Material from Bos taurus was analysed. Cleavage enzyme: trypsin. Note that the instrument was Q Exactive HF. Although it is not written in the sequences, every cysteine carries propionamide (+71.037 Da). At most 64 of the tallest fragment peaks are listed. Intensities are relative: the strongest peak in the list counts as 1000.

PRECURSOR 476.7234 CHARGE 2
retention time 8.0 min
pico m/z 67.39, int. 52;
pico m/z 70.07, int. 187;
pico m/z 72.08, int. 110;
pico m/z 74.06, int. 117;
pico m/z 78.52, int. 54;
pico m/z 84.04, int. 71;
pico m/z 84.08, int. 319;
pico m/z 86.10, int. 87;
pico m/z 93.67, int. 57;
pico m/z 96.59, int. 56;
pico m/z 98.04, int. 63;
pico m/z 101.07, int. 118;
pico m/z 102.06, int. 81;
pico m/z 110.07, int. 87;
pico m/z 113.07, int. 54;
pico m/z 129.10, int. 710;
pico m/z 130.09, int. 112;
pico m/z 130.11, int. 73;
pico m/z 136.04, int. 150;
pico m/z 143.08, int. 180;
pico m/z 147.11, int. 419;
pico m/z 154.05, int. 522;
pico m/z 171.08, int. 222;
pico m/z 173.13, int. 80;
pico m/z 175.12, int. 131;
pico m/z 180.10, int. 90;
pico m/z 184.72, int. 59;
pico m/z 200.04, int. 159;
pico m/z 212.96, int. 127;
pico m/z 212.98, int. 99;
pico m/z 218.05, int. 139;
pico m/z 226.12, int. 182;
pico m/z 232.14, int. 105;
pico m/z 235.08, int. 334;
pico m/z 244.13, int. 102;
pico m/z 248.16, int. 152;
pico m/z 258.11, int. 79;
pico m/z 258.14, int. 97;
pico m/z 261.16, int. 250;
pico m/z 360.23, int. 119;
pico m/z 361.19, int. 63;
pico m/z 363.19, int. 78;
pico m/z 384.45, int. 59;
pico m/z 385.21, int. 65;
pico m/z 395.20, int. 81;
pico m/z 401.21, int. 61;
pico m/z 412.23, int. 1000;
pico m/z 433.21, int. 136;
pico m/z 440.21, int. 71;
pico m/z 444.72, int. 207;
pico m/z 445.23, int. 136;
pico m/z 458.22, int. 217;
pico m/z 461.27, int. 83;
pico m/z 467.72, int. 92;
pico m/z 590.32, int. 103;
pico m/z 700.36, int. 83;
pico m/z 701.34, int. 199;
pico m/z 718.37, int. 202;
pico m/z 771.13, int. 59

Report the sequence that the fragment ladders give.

With a charge of 2+, the precursor at m/z 476.7234 amounts to 951.432 Da as a neutral molecule.

y-ion ladder, read starting at the C-terminus, from H2O plus a proton (19.018):
y1 147.11: +128.09 = K
y2 261.16: +114.05 = N
y3 360.23: +99.07 = V
y4 461.27: +101.04 = T
y5 590.32: +129.05 = E
y6 718.37: +128.05 = Q
Between the last y ion and the whole peptide (MH+): 234.07 = a gap consistent with M(+15.99) + S

Combined: <gap 234.07>QETVNK. These steps give only the mass of each gap.

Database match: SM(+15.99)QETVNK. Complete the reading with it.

234.07: SM(+15.99), 234.067 by calculation
Peptide mass: 951.433 Da (calculated).

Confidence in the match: 0.99
Explained peaks: 147.11 (y1), 261.16 (y2), 360.23 (y3), 461.27 (y4), 590.32 (y5), 718.37 (y6), 433.21 (y7^2), 235.08 (b2), 129.10 (y1-18), 130.09 (y1-17), 244.13 (y2-17), 700.36 (y6-18), 701.34 (y6-17), 401.21 (y7-64^2), 171.08 (b2-64), 467.72 (p-18^2), 458.22 (internal-QETV), 72.08 (imm. V), 74.06 (imm. T), 84.04 (imm. E-18), 84.08 (imm. K-17), 101.07 (imm. Q), 102.06 (imm. E), 130.11 (y1-18 isotope)